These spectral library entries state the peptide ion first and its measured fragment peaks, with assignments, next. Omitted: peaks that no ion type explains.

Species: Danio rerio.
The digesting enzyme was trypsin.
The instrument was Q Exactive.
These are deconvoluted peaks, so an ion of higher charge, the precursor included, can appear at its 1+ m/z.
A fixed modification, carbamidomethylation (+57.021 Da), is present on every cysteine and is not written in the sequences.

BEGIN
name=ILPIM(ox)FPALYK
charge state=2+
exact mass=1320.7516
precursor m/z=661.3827
#;m/z (Th);intensity;annotation
1;120.0808;82;immonium F
2;129.1024;99;y1-H2O
3;130.0862;67;y1-NH3
4;136.0754;140;immonium Y
5;147.1127;161;y1
6;169.0971;31;int(PA)
7;183.1491;470;int(LP-CO)
8;199.1801;309;a2
9;211.1436;175;int(LP)
10;227.1751;122;b2
11;245.1302;15;int(FP)
12;261.1251;27;int(IM(ox))
13;282.1815;46;int(PAL)
14;295.1100;24;int(M(ox)F)
15;310.1748;81;y2
16;358.1795;130;int(PIM(ox))
17;423.2621;36;y3
18;463.2008;23;int(M(ox)FPA)
19;499.7734;65;y8^2+
20;505.2450;35;int(PIM(ox)F)
21;591.3488;180;y5
22;673.3401;30;int(PIM(ox)FPA)
23;738.4190;132;y6
24;821.4574;185;y7-CH4SO
25;885.4535;301;y7
26;998.5292;69;y8
27;1031.5920;332;y9-CH4SO
28;1095.5886;999;y9
END
Confidence: very strong